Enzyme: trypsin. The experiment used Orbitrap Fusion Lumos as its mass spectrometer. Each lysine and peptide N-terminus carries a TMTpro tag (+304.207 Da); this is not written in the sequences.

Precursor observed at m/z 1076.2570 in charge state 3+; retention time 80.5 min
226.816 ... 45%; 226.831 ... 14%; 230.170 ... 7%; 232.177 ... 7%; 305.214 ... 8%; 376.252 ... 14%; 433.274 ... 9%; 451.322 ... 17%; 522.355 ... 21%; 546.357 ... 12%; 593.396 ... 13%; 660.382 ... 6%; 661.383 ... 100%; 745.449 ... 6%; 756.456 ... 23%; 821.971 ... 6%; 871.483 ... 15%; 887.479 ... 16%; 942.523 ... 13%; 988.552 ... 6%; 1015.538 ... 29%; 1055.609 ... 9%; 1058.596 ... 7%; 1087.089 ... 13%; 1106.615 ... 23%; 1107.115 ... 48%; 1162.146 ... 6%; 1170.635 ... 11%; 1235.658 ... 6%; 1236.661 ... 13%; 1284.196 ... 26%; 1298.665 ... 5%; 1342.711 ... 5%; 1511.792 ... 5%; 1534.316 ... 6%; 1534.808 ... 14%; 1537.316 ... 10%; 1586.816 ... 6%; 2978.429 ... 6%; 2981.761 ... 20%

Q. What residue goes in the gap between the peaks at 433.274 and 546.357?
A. The gap amounts to 113.083; the matching residue is leucine or isoleucine (L/I) at residue mass 113.084.

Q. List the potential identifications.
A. AGLDPEQPPKTWQDLADYAAK
Confidence: 99%

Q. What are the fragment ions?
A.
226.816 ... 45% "none"; 226.831 ... 14% "none"; 230.170 ... 7% "none"; 232.177 ... 7% "none"; 305.214 ... 8% "tag ion"; 376.252 ... 14% "b1"; 433.274 ... 9% "b2"; 451.322 ... 17% "y1"; 522.355 ... 21% "y2"; 546.357 ... 12% "b3"; 593.396 ... 13% "y3"; 660.382 ... 6% "none"; 661.383 ... 100% "b4"; 745.449 ... 6% "none"; 756.456 ... 23% "y4"; 821.971 ... 6% "none"; 871.483 ... 15% "y5"; 887.479 ... 16% "b6"; 942.523 ... 13% "y6"; 988.552 ... 6% "none"; 1015.538 ... 29% "b7"; 1055.609 ... 9% "y7"; 1058.596 ... 7% "none"; 1087.089 ... 13% "none"; 1106.615 ... 23% "y14++"; 1107.115 ... 48% "y14++ M+1"; 1162.146 ... 6% "none"; 1170.635 ... 11% "y8"; 1235.658 ... 6% "none"; 1236.661 ... 13% "none"; 1284.196 ... 26% "none"; 1298.665 ... 5% "none"; 1342.711 ... 5% "none"; 1511.792 ... 5% "none"; 1534.316 ... 6% "none"; 1534.808 ... 14% "none"; 1537.316 ... 10% "none"; 1586.816 ... 6% "none"; 2978.429 ... 6% "none"; 2981.761 ... 20% "none"

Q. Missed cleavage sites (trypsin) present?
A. Cleavage did not occur after K10; the total is 1.

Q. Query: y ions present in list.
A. y1, y2, y3, y4, y5, y6, y7, y8 and y14.